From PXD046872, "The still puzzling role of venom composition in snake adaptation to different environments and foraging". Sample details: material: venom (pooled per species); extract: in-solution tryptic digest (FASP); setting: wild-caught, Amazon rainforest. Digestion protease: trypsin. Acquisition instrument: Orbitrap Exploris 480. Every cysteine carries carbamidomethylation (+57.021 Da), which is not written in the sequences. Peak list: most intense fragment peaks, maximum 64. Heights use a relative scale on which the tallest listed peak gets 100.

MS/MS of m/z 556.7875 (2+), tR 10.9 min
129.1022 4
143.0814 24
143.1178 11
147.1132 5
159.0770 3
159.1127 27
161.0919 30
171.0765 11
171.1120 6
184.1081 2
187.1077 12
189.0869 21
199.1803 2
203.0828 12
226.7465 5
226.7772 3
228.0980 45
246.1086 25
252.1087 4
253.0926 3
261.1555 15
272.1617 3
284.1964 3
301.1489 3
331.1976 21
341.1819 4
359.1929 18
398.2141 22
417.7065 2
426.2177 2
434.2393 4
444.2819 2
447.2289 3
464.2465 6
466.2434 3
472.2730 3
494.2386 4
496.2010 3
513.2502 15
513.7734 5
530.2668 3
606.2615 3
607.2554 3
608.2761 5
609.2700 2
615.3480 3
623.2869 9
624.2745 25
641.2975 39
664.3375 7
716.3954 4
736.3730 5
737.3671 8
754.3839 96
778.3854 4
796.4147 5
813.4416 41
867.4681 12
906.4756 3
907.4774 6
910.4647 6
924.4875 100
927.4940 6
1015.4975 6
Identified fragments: 129.1022 -> y1-18, 143.1178 -> int. GL-28, 147.1132 -> y1, 159.0770 -> int. TG, 161.0919 -> a2, 171.0765 -> b2-18, 171.1120 -> int. GL, 189.0869 -> b2, 228.0980 -> b3-18, 246.1086 -> b3, 252.1087 -> int. HN, 253.0926 -> int. DH, 261.1555 -> y2, 272.1617 -> int. TGL, 284.1964 -> int. GLI, 331.1976 -> a4, 341.1819 -> b4-18, 359.1929 -> b4, 398.2141 -> y3, 417.7065 -> b8-18(2+), 434.2393 -> y7(2+), 444.2819 -> a5, 472.2730 -> b5, 494.2386 -> int. IQDH, 623.2869 -> y5-18, 624.2745 -> y5-17, 641.2975 -> y5, 736.3730 -> y6-18, 754.3839 -> y6, 867.4681 -> y7, 906.4756 -> y8-18, 924.4875 -> y8
Best candidate: STGLIQDHNK 0.99
Mods: none
Monoisotopic mass: 1111.5622 Da
Cleavages seen: 7 of 9
Measured neutral mass: 1111.560 Da
Peptide ends: one end was not made by the enzyme
Stretches of unproven order: S1-T2, Q6-D7